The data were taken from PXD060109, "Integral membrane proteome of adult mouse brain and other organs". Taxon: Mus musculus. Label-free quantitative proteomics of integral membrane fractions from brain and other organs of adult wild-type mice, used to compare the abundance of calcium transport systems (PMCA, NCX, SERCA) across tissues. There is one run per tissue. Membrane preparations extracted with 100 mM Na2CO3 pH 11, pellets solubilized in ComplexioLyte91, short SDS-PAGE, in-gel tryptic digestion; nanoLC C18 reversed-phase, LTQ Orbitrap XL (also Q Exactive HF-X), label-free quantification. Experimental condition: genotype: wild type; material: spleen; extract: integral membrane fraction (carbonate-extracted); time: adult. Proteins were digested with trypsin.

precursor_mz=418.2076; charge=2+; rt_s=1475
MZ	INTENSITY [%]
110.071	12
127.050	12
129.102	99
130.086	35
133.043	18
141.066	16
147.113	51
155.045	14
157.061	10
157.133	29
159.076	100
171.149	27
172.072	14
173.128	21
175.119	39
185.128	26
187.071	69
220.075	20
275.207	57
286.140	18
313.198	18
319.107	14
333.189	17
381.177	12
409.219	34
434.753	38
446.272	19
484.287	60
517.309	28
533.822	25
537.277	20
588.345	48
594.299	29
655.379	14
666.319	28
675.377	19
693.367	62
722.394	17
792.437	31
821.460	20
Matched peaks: 133.04 a(1) | 175.12 y(1) | 220.08 a(2) | 319.11 b(3) | 333.19 y(3) | 446.27 y(4) | 517.31 y(5) | 588.35 y(6) | 675.38 y(7)
Top candidate: C(cam)SAALASR (near certain)
PTMs: carbamidomethylation on C1
Formula: C32H58N12O12S
Mass error: -1.4 ppm